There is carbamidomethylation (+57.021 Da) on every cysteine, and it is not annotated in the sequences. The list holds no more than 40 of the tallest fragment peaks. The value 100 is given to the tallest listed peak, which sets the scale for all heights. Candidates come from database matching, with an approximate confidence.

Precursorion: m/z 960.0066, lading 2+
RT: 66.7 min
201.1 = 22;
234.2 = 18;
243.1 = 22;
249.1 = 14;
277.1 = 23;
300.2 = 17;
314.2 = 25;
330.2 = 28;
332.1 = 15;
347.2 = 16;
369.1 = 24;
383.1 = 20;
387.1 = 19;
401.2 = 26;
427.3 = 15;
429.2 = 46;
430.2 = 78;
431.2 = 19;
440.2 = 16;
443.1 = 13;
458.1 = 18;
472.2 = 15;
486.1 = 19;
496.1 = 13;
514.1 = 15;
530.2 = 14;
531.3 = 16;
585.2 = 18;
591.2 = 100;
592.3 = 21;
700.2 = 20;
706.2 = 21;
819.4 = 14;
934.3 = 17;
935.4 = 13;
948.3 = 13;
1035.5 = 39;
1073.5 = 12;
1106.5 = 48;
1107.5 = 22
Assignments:
347.2	y3
591.2	y5
706.2	y6
819.4	y7
948.3	y8
1035.5	y9
1106.5	y10
300.2	b3
387.1	b4
700.2	b7
330.2	y3-NH3
369.1	b4-H2O
472.2	a5
243.1	b2 or y2-NH3
592.3	y5 M+1
1107.5	y10 M+1
Suggested sequence: LEGSLAEIASEIDPFSIK - near certain, 98%
PTMs: none | Molecular formula: C86H139N19O30 | Precursor mass error: +2.7 ppm | Intensity explained: 47% | Bonds covered: 10 of 17 | Species: Bacillus subtilis | Neutral mass: 1917.999 Da

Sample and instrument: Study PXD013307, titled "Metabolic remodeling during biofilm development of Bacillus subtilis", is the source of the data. Source organism: Bacillus subtilis subsp. subtilis NCIB 3610 = ATCC 6051 = DSM 10. Experimental condition: strain: NCIB 3610; material: pellicle biofilm cells; time: 28 h. Protein digestion was performed with trypsin. Precursor fragmentation: HCD. Fragment masses are of low resolution, good to about 0.5 m/z.